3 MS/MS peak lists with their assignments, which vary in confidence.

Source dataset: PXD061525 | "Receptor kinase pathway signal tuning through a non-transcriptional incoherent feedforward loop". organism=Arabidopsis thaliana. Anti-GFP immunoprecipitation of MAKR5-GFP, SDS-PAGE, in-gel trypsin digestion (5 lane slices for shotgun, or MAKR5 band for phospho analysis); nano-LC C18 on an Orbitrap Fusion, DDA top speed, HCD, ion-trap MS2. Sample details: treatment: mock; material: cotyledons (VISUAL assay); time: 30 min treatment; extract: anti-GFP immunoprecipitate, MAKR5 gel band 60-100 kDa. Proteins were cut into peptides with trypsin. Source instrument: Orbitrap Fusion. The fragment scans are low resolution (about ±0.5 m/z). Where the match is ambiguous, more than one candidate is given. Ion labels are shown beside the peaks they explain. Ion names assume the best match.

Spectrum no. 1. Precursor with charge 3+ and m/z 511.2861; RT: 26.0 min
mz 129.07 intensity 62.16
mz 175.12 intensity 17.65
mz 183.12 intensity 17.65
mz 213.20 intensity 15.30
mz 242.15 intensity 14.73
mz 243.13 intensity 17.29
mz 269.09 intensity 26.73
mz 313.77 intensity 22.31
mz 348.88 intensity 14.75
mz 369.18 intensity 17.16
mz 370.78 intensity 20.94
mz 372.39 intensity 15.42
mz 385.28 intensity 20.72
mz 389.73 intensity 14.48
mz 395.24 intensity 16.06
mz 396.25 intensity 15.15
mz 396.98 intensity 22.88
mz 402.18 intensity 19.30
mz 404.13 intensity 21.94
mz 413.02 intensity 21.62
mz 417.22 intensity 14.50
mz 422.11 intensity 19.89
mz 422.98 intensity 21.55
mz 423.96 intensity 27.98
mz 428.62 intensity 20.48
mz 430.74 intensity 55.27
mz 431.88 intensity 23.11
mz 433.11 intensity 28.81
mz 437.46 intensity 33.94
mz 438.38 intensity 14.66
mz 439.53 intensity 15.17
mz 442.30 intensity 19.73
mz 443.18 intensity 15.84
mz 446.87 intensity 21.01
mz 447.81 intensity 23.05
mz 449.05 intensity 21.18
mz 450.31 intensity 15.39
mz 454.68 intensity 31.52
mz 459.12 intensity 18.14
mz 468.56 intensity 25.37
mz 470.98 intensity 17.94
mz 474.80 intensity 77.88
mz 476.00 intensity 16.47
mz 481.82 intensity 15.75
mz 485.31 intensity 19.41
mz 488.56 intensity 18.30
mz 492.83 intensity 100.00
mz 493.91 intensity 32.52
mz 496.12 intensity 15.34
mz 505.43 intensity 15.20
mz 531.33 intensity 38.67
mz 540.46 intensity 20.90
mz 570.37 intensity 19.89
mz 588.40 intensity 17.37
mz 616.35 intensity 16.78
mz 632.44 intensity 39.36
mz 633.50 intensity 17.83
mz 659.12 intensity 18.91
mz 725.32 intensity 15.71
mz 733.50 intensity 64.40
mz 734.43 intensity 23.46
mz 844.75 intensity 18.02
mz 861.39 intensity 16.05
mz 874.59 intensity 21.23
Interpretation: unidentified

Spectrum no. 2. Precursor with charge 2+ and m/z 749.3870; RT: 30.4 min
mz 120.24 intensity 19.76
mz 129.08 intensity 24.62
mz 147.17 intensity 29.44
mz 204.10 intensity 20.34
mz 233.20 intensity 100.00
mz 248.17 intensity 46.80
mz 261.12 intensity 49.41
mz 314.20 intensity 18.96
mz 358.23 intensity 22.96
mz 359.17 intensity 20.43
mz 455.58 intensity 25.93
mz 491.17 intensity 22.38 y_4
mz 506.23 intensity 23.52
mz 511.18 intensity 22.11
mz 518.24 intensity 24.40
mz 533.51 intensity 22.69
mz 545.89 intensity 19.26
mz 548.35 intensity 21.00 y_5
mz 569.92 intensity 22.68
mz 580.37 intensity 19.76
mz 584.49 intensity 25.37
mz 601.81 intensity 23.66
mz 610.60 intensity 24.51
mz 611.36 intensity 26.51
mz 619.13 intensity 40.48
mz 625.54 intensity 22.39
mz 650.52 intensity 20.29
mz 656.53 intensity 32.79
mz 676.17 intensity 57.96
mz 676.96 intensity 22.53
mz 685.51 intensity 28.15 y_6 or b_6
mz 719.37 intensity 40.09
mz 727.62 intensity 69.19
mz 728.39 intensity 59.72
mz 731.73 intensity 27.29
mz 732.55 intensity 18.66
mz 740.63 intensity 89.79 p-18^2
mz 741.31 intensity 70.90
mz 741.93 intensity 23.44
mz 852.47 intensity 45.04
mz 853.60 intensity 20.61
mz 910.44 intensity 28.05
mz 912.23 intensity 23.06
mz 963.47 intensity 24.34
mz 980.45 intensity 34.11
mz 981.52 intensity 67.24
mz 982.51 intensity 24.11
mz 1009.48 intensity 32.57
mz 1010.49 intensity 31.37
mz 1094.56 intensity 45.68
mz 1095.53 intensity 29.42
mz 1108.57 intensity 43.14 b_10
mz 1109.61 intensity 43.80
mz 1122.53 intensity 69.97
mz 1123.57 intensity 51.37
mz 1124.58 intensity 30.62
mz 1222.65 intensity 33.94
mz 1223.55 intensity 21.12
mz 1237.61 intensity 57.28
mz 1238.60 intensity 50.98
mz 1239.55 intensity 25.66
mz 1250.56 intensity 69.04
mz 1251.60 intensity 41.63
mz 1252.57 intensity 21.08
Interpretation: EEDVVIKHGTQSR, probability 0.55

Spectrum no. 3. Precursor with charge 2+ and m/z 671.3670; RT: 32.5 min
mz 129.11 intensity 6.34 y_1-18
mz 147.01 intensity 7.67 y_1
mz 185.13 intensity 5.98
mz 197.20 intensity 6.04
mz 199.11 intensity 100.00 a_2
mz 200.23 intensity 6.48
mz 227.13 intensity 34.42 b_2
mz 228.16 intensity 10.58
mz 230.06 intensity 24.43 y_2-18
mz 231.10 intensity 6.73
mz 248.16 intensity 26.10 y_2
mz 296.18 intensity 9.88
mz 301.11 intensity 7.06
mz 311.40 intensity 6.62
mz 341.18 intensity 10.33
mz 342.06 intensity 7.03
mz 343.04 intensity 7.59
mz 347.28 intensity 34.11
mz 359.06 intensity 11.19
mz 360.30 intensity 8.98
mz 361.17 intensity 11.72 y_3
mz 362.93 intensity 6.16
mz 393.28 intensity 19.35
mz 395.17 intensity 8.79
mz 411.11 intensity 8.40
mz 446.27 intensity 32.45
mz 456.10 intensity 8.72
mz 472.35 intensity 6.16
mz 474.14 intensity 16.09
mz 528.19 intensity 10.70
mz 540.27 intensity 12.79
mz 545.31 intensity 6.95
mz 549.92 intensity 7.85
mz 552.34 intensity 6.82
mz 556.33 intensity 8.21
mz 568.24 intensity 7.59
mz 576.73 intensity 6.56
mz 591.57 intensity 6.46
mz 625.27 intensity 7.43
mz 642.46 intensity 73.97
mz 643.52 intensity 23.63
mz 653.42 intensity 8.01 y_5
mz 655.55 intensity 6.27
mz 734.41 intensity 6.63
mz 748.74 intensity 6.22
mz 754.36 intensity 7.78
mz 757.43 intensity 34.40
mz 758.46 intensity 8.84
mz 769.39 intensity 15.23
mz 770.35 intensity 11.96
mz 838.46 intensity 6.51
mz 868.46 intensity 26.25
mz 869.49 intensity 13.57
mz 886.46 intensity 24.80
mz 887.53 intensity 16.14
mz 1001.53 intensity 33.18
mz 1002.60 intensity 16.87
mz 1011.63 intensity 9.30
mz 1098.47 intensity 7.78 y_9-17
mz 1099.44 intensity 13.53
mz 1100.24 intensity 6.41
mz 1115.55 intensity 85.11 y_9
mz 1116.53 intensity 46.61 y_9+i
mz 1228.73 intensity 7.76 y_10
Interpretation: LIDLFSEYITK, probability 0.95